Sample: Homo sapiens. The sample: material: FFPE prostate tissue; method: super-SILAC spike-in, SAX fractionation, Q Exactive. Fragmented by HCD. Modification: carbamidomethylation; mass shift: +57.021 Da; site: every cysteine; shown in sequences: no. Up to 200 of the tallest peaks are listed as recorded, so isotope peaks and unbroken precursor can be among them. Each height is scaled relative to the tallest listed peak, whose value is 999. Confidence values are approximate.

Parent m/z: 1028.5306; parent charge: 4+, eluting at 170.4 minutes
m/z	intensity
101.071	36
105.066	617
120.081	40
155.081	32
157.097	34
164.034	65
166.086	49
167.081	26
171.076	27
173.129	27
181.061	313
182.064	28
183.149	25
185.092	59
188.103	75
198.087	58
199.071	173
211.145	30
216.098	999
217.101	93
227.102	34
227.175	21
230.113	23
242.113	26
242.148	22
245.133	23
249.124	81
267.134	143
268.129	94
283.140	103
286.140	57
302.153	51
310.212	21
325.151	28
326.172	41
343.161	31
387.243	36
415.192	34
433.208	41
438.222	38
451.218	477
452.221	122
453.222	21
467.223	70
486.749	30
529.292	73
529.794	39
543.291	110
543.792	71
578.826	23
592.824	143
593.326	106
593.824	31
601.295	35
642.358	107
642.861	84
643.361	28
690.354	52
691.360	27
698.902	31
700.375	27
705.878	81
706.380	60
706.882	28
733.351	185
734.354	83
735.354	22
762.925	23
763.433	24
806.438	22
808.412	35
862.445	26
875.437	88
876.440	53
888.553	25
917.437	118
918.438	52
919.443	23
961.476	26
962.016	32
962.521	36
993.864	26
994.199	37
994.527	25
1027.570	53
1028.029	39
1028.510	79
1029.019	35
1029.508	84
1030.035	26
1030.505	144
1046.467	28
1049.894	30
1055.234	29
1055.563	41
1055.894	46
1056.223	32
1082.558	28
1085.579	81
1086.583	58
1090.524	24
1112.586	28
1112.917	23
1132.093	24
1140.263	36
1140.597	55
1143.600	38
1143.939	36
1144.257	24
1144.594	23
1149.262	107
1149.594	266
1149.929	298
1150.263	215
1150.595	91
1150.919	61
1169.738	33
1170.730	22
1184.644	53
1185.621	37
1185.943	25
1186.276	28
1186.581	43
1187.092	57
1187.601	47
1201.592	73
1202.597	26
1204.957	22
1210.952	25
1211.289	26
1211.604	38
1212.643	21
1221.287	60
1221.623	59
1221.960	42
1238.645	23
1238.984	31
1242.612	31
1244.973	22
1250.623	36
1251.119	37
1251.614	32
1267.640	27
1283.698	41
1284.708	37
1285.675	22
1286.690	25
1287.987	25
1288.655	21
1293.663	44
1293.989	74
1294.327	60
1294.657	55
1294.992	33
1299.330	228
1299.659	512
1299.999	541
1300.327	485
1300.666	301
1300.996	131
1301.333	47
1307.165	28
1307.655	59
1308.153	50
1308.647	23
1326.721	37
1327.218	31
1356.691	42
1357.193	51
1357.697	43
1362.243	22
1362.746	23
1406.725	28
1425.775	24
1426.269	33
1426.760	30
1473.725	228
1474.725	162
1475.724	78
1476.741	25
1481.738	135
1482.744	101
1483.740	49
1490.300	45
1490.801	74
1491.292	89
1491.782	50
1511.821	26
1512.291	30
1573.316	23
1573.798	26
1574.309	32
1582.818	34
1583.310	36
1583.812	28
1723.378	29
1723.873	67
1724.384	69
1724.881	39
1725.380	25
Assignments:
mz,ion
101.071,Q immonium
120.081,F immonium
166.086,y1
188.103,a2
198.087,b2-H2O
199.071,b2-NH3
216.098,b2
217.101,b2 iso1
242.113,internal PGS
249.124,y2-H2O
267.134,y2
268.129,internal STP-H2O
283.140,internal QPG
286.140,internal STP
310.212,internal PLV
343.161,internal PGST
433.208,y4-H2O
451.218,y4
452.221,y4 iso1
453.222,y4 iso2
467.223,internal PSPGQ
700.375,b14²⁺
733.351,y7
734.354,y7 iso1
735.354,y7 iso2
806.438,b16²⁺
917.437,y9
918.438,y9 iso1
919.443,y9 iso2
1046.467,y10
1090.524,b11
1186.581,y22²⁺
1187.092,y22²⁺ iso1
1187.601,y22²⁺ iso2
1250.623,y23²⁺
1251.119,y23²⁺ iso1
1251.614,y23²⁺ iso2
1299.330,y37³⁺
1299.659,y37³⁺ iso1
1299.999,y37³⁺ iso2
1300.327,y37³⁺ iso3
1307.165,y24²⁺
1307.655,y24²⁺ iso1
1308.153,y24²⁺ iso2
1308.647,y24²⁺ iso3
1356.691,y25²⁺
1357.193,y25²⁺ iso1
1357.697,y25²⁺ iso2
Peptide call: SQPGSTPLHGQPLVVLQGNNIILEHHVAQEPSPGQPSTF
Posterior probability: 90%
Competing matches: none in contention
Precursor error: +0.2 ppm
Explained intensity: 39%
Bonds covered: 12 of 38
Protein: Basement membrane-specific heparan sulfate proteoglycan core protein (HSPG2, P98160)
Location: 1017-1055
Protein's organism: Homo sapiens